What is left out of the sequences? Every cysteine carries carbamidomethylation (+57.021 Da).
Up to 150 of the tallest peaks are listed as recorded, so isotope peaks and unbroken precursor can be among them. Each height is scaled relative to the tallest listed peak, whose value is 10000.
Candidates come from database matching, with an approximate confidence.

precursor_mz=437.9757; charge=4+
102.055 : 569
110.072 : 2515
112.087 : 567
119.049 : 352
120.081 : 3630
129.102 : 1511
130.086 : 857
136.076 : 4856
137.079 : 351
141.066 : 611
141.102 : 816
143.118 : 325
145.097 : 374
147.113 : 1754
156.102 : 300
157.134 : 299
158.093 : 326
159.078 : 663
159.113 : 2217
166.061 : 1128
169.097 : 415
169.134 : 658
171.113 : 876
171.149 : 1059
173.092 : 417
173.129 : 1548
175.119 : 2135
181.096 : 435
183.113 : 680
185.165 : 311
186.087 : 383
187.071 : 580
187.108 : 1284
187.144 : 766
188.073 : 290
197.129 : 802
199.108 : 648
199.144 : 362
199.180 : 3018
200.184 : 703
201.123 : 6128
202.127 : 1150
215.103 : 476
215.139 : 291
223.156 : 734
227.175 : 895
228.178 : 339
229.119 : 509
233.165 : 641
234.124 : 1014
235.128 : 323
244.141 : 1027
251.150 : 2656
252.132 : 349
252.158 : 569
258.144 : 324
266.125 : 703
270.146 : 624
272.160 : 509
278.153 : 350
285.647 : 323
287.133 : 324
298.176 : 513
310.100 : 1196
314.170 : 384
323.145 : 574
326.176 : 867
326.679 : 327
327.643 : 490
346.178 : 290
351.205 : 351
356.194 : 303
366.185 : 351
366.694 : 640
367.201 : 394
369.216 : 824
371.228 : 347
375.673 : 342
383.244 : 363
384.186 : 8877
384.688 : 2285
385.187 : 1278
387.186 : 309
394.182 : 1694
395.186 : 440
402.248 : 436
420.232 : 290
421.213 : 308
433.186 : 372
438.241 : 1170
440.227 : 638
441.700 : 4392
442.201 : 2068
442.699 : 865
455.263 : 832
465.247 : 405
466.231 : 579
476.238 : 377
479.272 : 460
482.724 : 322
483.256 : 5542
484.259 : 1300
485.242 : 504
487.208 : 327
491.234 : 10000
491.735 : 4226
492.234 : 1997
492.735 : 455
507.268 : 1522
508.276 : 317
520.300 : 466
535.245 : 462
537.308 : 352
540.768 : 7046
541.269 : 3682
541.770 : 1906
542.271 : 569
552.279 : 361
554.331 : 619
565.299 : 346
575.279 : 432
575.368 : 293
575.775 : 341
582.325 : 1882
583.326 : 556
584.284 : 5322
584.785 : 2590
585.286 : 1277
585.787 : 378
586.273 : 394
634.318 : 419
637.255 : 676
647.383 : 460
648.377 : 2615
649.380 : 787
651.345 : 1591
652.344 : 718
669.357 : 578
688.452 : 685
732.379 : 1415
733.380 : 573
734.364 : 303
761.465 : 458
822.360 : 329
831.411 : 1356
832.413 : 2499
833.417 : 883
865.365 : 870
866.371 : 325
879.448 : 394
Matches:
* HQGALYSLFPDHHVK, 0.99
Precursor error: -3.3 ppm
Intensity explained: 15%
Bond coverage: 9 of 14
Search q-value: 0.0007
From protein: Regucalcin (RGN, Q15493)
Protein positions: 130-144
Observed mass: 1747.874 Da
Residues the ladder does not order: H1-Q2, Y6-L8, P10-D11, H13-V14
Annotation: 110.07 = imm(H) | 120.08 = imm(F) | 129.10 = y1-H2O+ | 130.09 = y1-NH3+ | 136.08 = imm(Y) | 137.08 = imm(Y) iso1 | 147.11 = y1+ | 266.13 = b2+ | 323.15 = b3+ | 366.69 = y6++ | 383.24 = y3+ | 394.18 = b4+ | 395.19 = b4+ iso1 | 440.23 = y7++ | 479.27 = a5+ | 507.27 = b5+ | 508.28 = b5+ iso1 | 520.30 = y4+ | 669.36 = y11-H2O++ | 732.38 = y6+ | 733.38 = y6+ iso1 | 879.45 = y7+

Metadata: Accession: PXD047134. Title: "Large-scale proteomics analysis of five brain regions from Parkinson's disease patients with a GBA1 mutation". The biological source of the sample is Homo sapiens. Conditions of this sample: material: brain tissue; clinical group: idiopathic Parkinson's disease. The proteins were cleaved with trypsin. Mass spectrometer Q Exactive HF, fragmentation HCD.